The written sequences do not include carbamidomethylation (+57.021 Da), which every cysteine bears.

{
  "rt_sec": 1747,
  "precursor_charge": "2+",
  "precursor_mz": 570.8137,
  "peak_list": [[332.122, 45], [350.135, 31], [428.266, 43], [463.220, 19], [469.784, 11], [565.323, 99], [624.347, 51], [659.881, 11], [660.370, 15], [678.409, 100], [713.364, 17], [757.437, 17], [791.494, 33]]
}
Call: DSFILHVPGR
Match confidence: very high
Theoretical neutral mass: 1139.6087 Da
Explained intensity: 81%
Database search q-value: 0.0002
What each peak is: y6 at 678.409, y5 at 565.323, b3-H2O at 332.122, y4 at 428.266, y7 at 791.494, b3 at 350.135, b4 at 463.220, b6 at 713.364, y8^2+ at 469.784

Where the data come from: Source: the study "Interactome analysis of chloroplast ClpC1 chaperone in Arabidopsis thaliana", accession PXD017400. Organism of origin: Arabidopsis thaliana. Sample conditions: material: rosette leaf, StrepTactin affinity eluate. The proteins were cleaved with trypsin. Measurements were performed with Q Exactive as the instrument.